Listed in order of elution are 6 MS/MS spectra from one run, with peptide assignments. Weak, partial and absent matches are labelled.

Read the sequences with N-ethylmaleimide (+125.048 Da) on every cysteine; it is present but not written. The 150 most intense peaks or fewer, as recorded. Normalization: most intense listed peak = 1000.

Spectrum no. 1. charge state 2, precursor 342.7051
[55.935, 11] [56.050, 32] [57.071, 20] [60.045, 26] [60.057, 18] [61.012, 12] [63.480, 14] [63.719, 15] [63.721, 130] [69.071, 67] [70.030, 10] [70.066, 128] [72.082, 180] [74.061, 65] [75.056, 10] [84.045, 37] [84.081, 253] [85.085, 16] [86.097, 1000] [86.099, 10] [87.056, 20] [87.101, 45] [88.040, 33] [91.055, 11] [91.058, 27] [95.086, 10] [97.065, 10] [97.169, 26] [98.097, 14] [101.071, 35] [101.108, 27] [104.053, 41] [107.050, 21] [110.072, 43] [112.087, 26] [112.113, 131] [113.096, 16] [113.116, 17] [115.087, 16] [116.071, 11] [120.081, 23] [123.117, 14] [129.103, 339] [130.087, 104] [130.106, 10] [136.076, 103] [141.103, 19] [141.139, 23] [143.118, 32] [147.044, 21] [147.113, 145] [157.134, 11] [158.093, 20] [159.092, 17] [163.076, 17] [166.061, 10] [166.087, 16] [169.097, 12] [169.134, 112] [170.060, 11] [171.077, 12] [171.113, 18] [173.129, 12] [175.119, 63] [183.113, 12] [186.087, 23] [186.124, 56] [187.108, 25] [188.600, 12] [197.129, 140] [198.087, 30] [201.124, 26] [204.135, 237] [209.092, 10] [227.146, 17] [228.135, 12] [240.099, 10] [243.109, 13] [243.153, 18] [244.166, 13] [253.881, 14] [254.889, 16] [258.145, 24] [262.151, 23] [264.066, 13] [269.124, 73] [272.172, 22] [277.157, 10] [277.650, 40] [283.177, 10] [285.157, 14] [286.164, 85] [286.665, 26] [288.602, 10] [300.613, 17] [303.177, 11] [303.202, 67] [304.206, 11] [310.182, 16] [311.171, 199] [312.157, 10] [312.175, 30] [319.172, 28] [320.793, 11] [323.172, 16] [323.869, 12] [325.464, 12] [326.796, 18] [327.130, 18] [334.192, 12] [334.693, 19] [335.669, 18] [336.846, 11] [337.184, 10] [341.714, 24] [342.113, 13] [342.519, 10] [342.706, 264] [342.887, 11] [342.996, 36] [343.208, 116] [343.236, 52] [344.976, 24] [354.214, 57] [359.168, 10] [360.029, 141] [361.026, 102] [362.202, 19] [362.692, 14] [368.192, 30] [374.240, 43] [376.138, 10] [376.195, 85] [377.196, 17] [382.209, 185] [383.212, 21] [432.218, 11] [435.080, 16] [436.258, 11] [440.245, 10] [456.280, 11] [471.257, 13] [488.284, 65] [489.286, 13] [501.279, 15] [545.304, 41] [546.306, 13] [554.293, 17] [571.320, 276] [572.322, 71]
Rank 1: (+26.02)-IGNAVGK
Certainty: 0.75
Close rivals: something else, probability 0.25
Interpreted peaks: L/I immonium = 86.097; y1-H2O = 129.103; precursor++ = 342.706; K-NH3 immonium = 84.081; y2 = 204.135; b3 = 311.171; b4 = 382.209; V immonium = 72.082; y1 = 147.113; b2 = 197.129; a1 = 112.113; precursor++ iso1 = 343.208; a2 = 169.134; y1-NH3 = 130.087; y3 = 303.202; y5 = 488.284; a4 = 354.214; y2-H2O = 186.124; L/I immonium iso1 = 87.101; y4 = 374.240; y6 = 545.304; internal AV-CO = 143.118; b3 iso1 = 312.175; K immonium = 101.108; y2-NH3 = 187.108; internal NA = 186.087; b4 iso1 = 383.212; internal NA-CO = 158.093; N immonium = 87.056; internal AV = 171.113; a1 iso1 = 113.116; K-NH3 immonium iso1 = 85.085; internal NAV = 285.157; y5 iso1 = 489.286; internal GNA = 243.109; y5-NH3 = 471.257; y6 iso1 = 546.306; precursor-NH3++ = 334.192; internal AVG = 228.135; y3 iso1 = 304.206; y1-H2O iso1 = 130.106; a3 = 283.177

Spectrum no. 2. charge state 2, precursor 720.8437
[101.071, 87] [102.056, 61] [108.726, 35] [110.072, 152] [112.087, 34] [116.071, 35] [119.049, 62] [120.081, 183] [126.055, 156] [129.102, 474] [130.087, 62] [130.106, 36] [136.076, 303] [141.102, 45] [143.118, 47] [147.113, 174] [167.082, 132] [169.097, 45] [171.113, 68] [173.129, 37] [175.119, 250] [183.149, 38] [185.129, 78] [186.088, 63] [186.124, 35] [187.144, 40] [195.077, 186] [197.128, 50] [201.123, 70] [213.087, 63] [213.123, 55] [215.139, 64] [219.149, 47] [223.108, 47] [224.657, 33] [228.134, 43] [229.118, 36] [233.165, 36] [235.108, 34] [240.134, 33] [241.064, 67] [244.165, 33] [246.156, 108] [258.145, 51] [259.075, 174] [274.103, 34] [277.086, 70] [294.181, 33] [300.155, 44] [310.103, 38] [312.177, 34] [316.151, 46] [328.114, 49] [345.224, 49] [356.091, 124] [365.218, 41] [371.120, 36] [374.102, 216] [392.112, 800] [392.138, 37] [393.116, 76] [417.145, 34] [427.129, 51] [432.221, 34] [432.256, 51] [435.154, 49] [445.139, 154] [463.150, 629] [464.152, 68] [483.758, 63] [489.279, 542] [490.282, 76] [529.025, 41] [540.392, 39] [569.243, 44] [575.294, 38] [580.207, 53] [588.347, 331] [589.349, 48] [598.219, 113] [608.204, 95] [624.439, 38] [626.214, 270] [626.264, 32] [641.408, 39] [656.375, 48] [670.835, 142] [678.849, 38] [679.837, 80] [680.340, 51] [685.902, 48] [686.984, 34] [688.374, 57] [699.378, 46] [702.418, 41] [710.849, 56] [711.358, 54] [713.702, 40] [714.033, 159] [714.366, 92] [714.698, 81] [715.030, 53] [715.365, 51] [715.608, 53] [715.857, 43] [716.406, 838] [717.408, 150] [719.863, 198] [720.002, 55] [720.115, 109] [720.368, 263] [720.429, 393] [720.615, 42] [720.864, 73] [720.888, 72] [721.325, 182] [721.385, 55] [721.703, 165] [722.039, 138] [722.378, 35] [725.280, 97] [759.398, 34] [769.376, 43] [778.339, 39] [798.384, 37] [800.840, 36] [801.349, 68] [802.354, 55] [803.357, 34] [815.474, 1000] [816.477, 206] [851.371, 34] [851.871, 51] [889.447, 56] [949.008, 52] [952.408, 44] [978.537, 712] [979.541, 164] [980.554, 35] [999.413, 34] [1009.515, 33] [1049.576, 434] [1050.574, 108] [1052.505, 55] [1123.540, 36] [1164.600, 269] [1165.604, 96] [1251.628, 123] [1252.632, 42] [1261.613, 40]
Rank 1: (+42.01)-M(+15.99)SDAYVQVGSVAR
Certainty: 0.90
Interpreted peaks: y8 = 815.474; y7 = 716.406; b3 = 392.112; y9 = 978.537; b4 = 463.150; y5 = 489.279; y10 = 1049.576; y6 = 588.347; Y immonium = 136.076; b5 = 626.214; y11 = 1164.600; y1 = 175.119; b3-H2O = 374.102; y8 iso1 = 816.477; b2-H2O = 259.075; y9 iso1 = 979.541; b4-H2O = 445.139; y7 iso1 = 717.408; y12 = 1251.628; a5 = 598.219; y2 = 246.156; y10 iso1 = 1050.574; b6 = 725.280; y11 iso1 = 1165.604; b5-H2O = 608.204; Q immonium = 101.071; y5 iso1 = 490.282; b3 iso1 = 393.116; b2 = 277.086; internal VA = 171.113; b4 iso1 = 464.152; b2-CH4SO = 213.087; y4 = 432.256; internal SVA = 258.145; b3-CH4SO = 328.114; y3 = 345.224; a4 = 435.154; y6 iso1 = 589.349; internal VA-CO = 143.118; y7-NH3 = 699.378; b8 = 952.408; internal VQ = 228.134; y12 iso1 = 1252.632; R-NH3 immonium = 112.087; internal AY = 235.108; internal SDA = 274.103; internal SVA-H2O = 240.134

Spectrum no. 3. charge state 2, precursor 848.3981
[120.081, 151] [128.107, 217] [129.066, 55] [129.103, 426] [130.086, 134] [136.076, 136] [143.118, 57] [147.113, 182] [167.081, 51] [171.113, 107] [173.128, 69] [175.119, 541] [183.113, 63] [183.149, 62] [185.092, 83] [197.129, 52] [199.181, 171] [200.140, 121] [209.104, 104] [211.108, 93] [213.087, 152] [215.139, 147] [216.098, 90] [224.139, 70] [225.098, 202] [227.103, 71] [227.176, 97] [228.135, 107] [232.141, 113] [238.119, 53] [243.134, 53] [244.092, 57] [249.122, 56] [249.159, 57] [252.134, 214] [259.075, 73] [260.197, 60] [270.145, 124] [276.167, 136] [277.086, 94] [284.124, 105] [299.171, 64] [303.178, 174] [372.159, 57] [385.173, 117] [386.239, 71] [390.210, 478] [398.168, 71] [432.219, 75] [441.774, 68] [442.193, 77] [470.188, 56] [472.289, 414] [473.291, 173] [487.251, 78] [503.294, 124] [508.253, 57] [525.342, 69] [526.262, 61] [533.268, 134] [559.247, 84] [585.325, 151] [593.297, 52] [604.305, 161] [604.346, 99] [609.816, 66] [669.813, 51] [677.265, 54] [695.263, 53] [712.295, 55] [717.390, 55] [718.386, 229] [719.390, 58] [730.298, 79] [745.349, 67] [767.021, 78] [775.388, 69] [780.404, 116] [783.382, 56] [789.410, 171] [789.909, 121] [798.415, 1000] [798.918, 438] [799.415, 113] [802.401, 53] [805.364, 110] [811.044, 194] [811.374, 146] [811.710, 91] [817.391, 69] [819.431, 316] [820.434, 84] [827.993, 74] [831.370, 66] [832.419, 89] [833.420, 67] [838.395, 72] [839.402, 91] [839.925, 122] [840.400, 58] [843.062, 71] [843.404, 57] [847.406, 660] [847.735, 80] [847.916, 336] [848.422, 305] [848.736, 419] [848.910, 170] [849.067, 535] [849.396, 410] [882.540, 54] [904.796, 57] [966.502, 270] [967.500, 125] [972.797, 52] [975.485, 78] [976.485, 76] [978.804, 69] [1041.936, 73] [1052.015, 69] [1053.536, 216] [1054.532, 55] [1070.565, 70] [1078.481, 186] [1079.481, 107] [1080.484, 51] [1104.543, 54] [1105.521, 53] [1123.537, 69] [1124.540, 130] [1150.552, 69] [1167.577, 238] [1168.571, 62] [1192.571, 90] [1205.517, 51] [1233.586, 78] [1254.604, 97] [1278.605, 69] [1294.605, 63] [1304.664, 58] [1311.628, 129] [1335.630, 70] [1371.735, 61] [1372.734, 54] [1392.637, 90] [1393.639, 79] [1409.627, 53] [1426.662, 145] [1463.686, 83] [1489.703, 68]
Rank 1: (+42.01)-LNDGSNSFTNTISQR
Certainty: 0.85
Close rivals: something else, probability 0.15
Interpreted peaks: y1 = 175.119; y3 = 390.210; y7 = 819.431; y8 = 966.502; y10 = 1167.577; y6 = 718.386; a1 = 128.107; y9 = 1053.536; b2-H2O = 252.134; y2 = 303.178; F immonium = 120.081; y13 = 1426.662; y12 = 1311.628; y8 iso1 = 967.500; b2 = 270.145; y4 = 503.294; b3 = 385.173; y5 = 604.346; y11 = 1254.604; precursor-H2O++ = 839.402; y7 iso1 = 820.434; b7 = 730.298; b4 = 442.193; y10-NH3 = 1150.552; y12-NH3 = 1294.605; y10 iso1 = 1168.571; y6 iso1 = 719.390; y9 iso1 = 1054.532; b7-H2O = 712.295; y13-NH3 = 1409.627; y7-NH3 = 802.401

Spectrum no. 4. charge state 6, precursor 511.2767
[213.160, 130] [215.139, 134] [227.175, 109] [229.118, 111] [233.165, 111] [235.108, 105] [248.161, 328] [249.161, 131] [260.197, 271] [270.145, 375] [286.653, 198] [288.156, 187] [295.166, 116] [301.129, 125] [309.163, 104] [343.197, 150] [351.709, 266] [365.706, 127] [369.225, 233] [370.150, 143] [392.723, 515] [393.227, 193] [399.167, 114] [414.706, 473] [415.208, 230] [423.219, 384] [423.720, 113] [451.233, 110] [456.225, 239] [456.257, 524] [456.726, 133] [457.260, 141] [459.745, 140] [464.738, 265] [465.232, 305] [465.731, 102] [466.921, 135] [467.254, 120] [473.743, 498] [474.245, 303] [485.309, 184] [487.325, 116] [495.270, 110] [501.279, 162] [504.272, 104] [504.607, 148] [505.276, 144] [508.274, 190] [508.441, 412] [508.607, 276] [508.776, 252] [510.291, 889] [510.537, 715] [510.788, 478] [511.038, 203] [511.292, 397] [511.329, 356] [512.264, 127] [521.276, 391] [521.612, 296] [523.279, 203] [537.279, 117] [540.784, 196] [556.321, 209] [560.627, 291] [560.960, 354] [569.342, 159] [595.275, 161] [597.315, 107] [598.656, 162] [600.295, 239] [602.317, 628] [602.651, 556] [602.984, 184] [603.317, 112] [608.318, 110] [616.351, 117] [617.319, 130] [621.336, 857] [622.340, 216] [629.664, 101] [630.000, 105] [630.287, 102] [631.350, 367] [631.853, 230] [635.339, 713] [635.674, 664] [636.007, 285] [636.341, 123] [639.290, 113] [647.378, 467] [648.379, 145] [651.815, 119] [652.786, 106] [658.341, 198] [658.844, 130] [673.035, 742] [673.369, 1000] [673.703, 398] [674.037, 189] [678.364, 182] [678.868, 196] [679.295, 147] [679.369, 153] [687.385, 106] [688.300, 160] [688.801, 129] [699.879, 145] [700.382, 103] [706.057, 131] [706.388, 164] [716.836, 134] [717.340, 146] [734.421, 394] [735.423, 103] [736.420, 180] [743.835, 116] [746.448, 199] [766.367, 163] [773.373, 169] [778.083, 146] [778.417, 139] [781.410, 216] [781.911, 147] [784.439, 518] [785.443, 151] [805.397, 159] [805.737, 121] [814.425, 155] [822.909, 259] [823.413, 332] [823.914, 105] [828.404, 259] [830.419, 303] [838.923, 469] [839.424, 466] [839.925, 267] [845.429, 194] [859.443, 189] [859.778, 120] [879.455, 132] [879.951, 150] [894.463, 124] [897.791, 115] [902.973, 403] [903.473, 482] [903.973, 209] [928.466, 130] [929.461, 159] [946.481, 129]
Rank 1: KFHGFIDTVLVKDYHQRPYTENLLK as its M+1 isotope
Certainty: 0.99
Interpreted peaks: y16+++ iso1 = 673.369; y16+++ = 673.035; y15+++ = 635.339; y15+++ iso1 = 635.674; y14+++ = 602.317; y14+++ iso1 = 602.651; b8++ = 473.743; y14++ iso1 = 903.473; b7-NH3++ = 414.706; y13++ = 838.923; y13++ iso1 = 839.424; precursor-NH3^6 iso1 = 508.441; y14++ = 902.973; y16+++ iso2 = 673.703; y12+++ = 521.276; b7++ = 423.219; y10++ = 631.350; b8-NH3++ = 465.232; b8++ iso1 = 474.245; y12+++ iso1 = 521.612; y15+++ iso2 = 636.007; precursor-NH3^6 iso2 = 508.607; y2 = 260.197; y13++ iso2 = 839.925; b8-H2O++ = 464.738; b7-NH3 = 828.404; precursor-NH3^6 iso3 = 508.776; b5-NH3 = 600.295; y10++ iso1 = 631.853; b7-NH3++ iso1 = 415.208; y12++ = 781.410; y14++ iso2 = 903.973; b9++ = 523.279; b7 = 845.429; precursor-NH3^6 = 508.274; y16+++ iso3 = 674.037; y14+++ iso2 = 602.984; y17+++ iso1 = 706.388; b8-H2O iso1 = 929.461; internal VKD = 343.197; y12++ iso1 = 781.911; y19+++ = 778.083; y11++ = 699.879; y19+++ iso1 = 778.417; y11+++ = 466.921; y17+++ = 706.057; b5 = 617.319; b8-H2O = 928.466; b8 = 946.481; b6++ = 365.706; y14-NH3++ = 894.463; y15+++ iso3 = 636.341; y11+++ iso1 = 467.254; y4 = 487.325; b7++ iso1 = 423.720; y14+++ iso3 = 603.317; b5++ = 309.163; y11++ iso1 = 700.382; b8-NH3++ iso1 = 465.731

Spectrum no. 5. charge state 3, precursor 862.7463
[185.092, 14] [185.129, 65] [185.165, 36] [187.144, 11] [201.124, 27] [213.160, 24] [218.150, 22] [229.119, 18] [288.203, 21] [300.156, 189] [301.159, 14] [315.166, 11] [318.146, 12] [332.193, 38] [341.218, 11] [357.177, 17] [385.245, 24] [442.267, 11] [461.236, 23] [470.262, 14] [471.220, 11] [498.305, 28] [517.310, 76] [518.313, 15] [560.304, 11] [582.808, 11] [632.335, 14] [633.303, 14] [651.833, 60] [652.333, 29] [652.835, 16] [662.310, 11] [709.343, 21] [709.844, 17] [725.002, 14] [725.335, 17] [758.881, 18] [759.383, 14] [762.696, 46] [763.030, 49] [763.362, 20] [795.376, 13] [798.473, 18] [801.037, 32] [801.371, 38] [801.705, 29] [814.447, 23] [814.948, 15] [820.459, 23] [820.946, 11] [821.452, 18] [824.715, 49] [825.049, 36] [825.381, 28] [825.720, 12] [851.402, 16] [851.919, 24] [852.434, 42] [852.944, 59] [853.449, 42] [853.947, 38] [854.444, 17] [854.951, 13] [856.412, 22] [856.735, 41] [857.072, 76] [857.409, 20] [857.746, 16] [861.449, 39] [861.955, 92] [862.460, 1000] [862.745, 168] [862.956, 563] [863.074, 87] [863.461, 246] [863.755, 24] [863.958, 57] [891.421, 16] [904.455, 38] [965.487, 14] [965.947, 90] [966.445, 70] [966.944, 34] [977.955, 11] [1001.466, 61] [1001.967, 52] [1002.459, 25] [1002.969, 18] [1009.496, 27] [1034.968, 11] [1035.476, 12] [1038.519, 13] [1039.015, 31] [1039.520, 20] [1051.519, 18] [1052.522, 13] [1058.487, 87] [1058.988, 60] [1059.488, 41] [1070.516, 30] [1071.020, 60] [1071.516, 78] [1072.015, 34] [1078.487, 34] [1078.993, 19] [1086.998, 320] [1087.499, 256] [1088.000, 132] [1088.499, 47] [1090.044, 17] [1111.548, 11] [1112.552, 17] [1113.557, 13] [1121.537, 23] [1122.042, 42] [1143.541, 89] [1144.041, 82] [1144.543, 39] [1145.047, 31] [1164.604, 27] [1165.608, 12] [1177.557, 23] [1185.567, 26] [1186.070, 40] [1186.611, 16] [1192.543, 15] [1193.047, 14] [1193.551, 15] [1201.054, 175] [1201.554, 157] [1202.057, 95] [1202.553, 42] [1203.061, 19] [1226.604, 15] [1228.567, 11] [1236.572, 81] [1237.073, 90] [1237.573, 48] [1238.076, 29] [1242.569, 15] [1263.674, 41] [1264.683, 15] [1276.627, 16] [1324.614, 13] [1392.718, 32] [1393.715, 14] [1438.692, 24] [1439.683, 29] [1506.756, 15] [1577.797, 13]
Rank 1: IADLGNACWVDRHFTEDIQTR as its M+1 isotope
Certainty: 0.99
Interpreted peaks: y17++ = 1086.998; y17++ iso1 = 1087.499; b3 = 300.156; y19++ = 1201.054; y19++ iso1 = 1201.554; y17++ iso2 = 1088.000; y19++ iso2 = 1202.057; y14++ = 965.947; y20++ iso1 = 1237.073; y18++ = 1143.541; y16++ = 1058.487; y18++ iso1 = 1144.041; y20++ = 1236.572; precursor-NH3+++ iso1 = 857.072; y4 = 517.310; y14++ iso1 = 966.445; b2 = 185.129; y15++ = 1001.466; y10++ = 651.833; y16++ iso1 = 1058.988; y15++ iso1 = 1001.967; y20+++ = 824.715; y18+++ iso1 = 763.030; y20++ iso2 = 1237.573; y17++ iso3 = 1088.499; y18+++ = 762.696; y19++ iso3 = 1202.553; precursor-NH3+++ = 856.735; y16++ iso2 = 1059.488; y18++ iso2 = 1144.543; y19+++ iso1 = 801.371; y20+++ iso1 = 825.049; y14++ iso2 = 966.944; y17-NH3++ = 1078.487; y19+++ = 801.037; y18++ iso3 = 1145.047; y20++ iso3 = 1238.076; b12 = 1439.683; y10++ iso1 = 652.333; y19+++ iso2 = 801.705; y20+++ iso2 = 825.381; internal DL-CO = 201.124; y8 = 1009.496; y13++ = 851.919; precursor-H2O+++ = 856.412; y11++ = 709.343; y18+++ iso2 = 763.362; precursor-NH3+++ iso2 = 857.409; y17-NH3++ iso1 = 1078.993; y12++ = 758.881; internal DL = 229.119; internal DIQ = 357.177; y11++ iso1 = 709.844; precursor-NH3+++ iso3 = 857.746; y10++ iso2 = 652.835; y19-NH3++ = 1192.543; y4 iso1 = 518.313; y19-NH3++ iso2 = 1193.551; y12++ iso1 = 759.383; y5 = 632.335; b3 iso1 = 301.159; b5 = 470.262; y19-NH3++ iso1 = 1193.047; b17++ iso1 = 1035.476; y20+++ iso3 = 825.720; a5 = 442.267; b17++ = 1034.968

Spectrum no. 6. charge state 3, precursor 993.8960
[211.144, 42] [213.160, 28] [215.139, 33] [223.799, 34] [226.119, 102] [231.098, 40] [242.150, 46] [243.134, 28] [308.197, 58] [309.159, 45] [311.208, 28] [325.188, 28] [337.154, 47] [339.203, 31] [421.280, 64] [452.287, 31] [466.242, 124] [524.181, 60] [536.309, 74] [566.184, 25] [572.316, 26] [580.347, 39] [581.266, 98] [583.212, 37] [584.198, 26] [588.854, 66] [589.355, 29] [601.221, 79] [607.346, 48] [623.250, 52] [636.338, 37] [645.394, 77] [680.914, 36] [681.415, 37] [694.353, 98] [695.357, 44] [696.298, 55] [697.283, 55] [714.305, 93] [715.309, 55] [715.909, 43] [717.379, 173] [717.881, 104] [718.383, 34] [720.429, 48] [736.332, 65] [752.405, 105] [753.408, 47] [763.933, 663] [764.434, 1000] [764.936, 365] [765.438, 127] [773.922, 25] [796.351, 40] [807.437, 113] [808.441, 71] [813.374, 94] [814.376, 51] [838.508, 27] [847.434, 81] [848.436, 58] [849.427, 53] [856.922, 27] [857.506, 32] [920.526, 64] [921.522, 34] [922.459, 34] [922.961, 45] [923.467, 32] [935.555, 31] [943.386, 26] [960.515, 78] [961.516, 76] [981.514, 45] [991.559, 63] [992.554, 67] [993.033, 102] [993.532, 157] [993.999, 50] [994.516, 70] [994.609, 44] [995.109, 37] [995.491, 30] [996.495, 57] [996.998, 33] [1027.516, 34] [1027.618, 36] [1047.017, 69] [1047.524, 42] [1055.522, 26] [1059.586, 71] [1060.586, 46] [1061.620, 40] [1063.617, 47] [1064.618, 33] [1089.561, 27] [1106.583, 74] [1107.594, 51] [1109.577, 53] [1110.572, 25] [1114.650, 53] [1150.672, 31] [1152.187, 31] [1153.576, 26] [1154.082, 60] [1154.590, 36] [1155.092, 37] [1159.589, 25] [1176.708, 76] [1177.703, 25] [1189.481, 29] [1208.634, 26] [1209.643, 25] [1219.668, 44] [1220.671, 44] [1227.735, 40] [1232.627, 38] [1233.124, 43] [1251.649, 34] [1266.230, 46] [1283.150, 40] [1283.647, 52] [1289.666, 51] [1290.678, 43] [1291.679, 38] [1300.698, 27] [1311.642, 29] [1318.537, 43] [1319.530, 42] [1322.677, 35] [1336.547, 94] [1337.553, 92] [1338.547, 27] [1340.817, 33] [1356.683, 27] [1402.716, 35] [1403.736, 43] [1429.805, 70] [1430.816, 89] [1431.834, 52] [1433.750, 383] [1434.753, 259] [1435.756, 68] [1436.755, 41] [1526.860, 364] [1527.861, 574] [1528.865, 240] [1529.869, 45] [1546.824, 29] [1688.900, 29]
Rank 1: GPALLQEILQLIAAIPQVQTQPETLHR as its M+2 isotope
Certainty: 0.90
Interpreted peaks: y12 = 1433.750; y12 iso1 = 1434.753; y12++ = 717.379; y6 = 752.405; y12++ iso1 = 717.881; b3 = 226.119; b11 = 1176.708; y12 iso2 = 1435.756; y9 = 1109.577; y6 iso1 = 753.408; b10 = 1063.617; y8 = 981.514; y12 iso3 = 1436.755; b6 = 580.347; y12++ iso2 = 718.383; b10 iso1 = 1064.618; b9 = 935.555; b4 = 339.203; b5 = 452.287; y15 = 1688.900; y13 = 1546.824; a4 = 311.208; y10 = 1208.634; b11 iso1 = 1177.703; y10 iso1 = 1209.643; y9 iso1 = 1110.572; y13++ = 773.922

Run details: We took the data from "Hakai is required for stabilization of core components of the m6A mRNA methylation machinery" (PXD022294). The sample was taken from Drosophila melanogaster. Recorded for this sample: strain: S2R+; material: cells; genotype: control knockdown (lacZ dsRNA). Proteolysis was carried out with trypsin. Precursors were fragmented using HCD; instrument: Q Exactive Plus.